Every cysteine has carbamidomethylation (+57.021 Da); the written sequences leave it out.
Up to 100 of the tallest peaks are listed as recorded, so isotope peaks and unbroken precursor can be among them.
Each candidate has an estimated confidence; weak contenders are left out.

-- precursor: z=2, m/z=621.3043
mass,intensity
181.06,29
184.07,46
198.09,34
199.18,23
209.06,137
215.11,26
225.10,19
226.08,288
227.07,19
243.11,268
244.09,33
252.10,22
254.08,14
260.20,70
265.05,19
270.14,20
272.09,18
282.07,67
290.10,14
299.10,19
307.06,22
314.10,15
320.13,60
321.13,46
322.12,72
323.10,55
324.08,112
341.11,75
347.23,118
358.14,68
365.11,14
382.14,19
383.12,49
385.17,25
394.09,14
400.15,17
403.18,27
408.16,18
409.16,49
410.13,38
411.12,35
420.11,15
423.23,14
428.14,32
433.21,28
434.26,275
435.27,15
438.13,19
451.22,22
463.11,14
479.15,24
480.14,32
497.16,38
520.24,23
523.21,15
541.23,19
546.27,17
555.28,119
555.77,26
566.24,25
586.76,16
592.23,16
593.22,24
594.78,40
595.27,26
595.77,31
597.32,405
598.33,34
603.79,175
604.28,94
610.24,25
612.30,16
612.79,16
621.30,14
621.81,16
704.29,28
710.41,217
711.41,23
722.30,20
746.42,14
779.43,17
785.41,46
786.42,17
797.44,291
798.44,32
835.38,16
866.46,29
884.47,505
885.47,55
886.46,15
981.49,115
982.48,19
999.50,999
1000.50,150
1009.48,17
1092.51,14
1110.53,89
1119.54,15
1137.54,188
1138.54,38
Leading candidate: NQDSSLYSSIK
How sure: very strong
Also possible: none close
Elemental formula: C52H84N14O21
Calculated monoisotopic mass: 1240.5935 Da
Precursor error: +0.4 ppm
Explained intensity: 67%
Bonds covered: 8 of 10
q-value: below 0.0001
Organism: Chaetomium thermophilum
Residues the ladder does not order: N1-Q2, I10-K11
Ions assigned: 215.11 is a2, 225.10 is b2-H2O, 226.08 is b2-NH3, 243.11 is b2, 244.09 is int QD, 260.20 is y2, 272.09 is int DSS-H2O, 290.10 is int DSS, 341.11 is b3-NH3, 347.23 is y3, 358.14 is b3, 403.18 is int DSSL, 428.14 is b4-NH3, 434.26 is y4, 435.27 is y4 M+1, 451.22 is int SSLY, 555.28 is y10-H2O++, 555.77 is y10-H2O++ M+1, 597.32 is y5, 598.33 is y5 M+1, 612.30 is precursor-H2O++, 612.79 is precursor-NH3++, 621.30 is precursor++, 621.81 is precursor++ M+1, 710.41 is y6, 711.41 is y6 M+1, 779.43 is y7-H2O, 797.44 is y7, 798.44 is y7 M+1, 866.46 is y8-H2O, 884.47 is y8, 885.47 is y8 M+1, 981.49 is y9-H2O, 982.48 is y9-H2O M+1, 999.50 is y9, 1000.50 is y9 M+1, 1110.53 is y10-NH3

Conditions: The sample comes from Thermochaetoides thermophila. Recorded for this sample: material: purified mitochondrial complex I. Enzyme: trypsin. Mass spectrometer: Orbitrap Fusion Lumos. Fragmentation method: HCD.